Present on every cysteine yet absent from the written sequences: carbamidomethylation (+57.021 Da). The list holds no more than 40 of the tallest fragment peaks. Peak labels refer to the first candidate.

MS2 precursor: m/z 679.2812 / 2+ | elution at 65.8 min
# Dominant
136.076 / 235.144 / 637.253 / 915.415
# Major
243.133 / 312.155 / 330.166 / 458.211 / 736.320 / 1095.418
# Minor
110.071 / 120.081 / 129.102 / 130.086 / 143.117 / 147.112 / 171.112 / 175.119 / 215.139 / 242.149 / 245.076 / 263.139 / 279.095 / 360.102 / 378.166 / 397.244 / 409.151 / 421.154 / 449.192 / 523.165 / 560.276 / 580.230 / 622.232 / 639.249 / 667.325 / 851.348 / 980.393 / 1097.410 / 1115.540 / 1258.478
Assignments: y1 +R 175.119 | y3 +NC 449.192 | y4 +M 580.230 | y5 +G 637.253 | y6 +V 736.320 | y7 +D 851.348 | y8 +E 980.393 | y9 +D 1095.418 | y10 +Y 1258.478 | b2 +VY 263.139 | b3 +D 378.166 | b5 +ED 622.232 | a2 235.144 | int. DE 245.076 | int. YD 279.095 | int. DED 360.102 | int. YDED 523.165 | Y immonium 136.076
Best hit: VYDEDVGMNCR (confidence 99%)
Molecular formula: C54H84N16O21S2
Theoretical neutral mass: 1356.5438 Da
Mass error: +3.0 ppm
Bond coverage: 9 of 10
Protein: DNA topoisomerase 2-beta (TOP2B, Q02880)
Protein positions: 84-94
Organism: Homo sapiens
Measured neutral mass: 1356.548 Da
Residues whose order the peaks leave open: N9-C10

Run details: The material is from Homo sapiens. Note that fragmentation was by HCD.